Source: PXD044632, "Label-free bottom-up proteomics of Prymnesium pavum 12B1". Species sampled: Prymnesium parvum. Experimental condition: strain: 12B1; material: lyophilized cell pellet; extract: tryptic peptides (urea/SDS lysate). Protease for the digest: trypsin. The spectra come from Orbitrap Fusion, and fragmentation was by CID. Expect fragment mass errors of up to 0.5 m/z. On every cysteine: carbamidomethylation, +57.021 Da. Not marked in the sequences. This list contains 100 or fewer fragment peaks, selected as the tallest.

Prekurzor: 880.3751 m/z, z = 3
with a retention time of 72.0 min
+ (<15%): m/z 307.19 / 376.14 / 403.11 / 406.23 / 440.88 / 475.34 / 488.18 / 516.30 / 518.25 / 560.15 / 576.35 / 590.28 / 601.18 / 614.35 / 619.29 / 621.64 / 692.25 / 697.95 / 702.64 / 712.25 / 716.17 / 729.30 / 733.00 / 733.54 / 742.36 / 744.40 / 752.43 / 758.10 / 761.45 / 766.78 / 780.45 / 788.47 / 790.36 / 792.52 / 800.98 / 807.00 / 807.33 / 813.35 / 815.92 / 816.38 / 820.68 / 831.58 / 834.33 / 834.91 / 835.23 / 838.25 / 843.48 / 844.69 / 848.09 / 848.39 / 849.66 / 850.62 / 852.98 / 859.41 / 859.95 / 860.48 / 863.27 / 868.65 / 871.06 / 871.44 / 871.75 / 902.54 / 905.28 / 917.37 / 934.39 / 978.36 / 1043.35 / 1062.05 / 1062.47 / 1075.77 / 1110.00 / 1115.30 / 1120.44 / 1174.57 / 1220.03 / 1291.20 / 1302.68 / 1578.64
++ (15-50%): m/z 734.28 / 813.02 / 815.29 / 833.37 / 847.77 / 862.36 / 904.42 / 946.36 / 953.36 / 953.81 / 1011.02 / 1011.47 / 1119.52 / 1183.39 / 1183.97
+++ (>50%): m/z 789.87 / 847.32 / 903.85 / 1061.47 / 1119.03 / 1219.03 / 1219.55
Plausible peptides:
#1 AMAEDTDVIDGPNDEGEM(ox)FERPGK, 0.99
Modifications: oxidation on M18
Monoisotopic mass: 2638.1163 Da
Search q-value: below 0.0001
Protein: Cytochrome c domain-containing protein (AB1Y20_002227, A0AB34J8C5)
Location: 108-131
Fragment matches: y6 = 733.54, y13(2+) = 761.45, y14 = 1578.64, y14(2+) = 789.87, y15(2+) = 847.32, y16(2+) = 903.85, y17(2+) = 953.36, y18(2+) = 1011.02, y20(2+) = 1119.03, y21(2+) = 1183.39, b4 = 403.11, b5 = 518.25, b6 = 619.29, b7 = 734.28, b8 = 833.37, b9 = 946.36, b16(2+) = 815.92, y7-18 = 862.36, y20-18(2+) = 1110.00, y21-18(2+) = 1174.57, b6-18 = 601.18, b8-18 = 815.29, b17-18(2+) = 871.44, b10 or y19(2+) = 1061.47, b8 isotope = 834.33, y7-18 isotope = 863.27